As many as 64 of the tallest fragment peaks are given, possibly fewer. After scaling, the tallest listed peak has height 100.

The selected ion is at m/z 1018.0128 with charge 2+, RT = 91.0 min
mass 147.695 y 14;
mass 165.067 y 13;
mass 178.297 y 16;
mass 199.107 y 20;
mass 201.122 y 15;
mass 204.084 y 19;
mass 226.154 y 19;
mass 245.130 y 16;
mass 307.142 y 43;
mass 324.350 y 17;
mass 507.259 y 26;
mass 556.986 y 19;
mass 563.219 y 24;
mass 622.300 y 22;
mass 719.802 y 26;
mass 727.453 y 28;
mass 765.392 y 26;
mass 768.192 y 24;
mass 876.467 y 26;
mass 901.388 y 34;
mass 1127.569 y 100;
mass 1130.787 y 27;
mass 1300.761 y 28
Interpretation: DVTANREDILTTAQSLC(+57.02)K (prob. 0.60)
Measured neutral mass: 2034.011 Da
Matched peaks:
mass 147.695 y 14 label ?;
mass 165.067 y 13 label ?;
mass 178.297 y 16 label ?;
mass 199.107 y 20 label ?;
mass 201.122 y 15 label ?;
mass 204.084 y 19 label ?;
mass 226.154 y 19 label ?;
mass 245.130 y 16 label ?;
mass 307.142 y 43 label y2;
mass 324.350 y 17 label ?;
mass 507.259 y 26 label y4;
mass 556.986 y 19 label ?;
mass 563.219 y 24 label ?;
mass 622.300 y 22 label ?;
mass 719.802 y 26 label ?;
mass 727.453 y 28 label ?;
mass 765.392 y 26 label ?;
mass 768.192 y 24 label ?;
mass 876.467 y 26 label ?;
mass 901.388 y 34 label b8;
mass 1127.569 y 100 label b10;
mass 1130.787 y 27 label ?;
mass 1300.761 y 28 label ?

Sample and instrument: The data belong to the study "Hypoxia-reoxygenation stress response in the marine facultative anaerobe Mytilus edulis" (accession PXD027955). Sample from Mytilus edulis. Experimental condition: material: digestive gland mitochondria; extract: phosphoprotein enrichment; treatment: normoxic control. The proteins were cleaved with trypsin. Spectra were acquired on Q Exactive.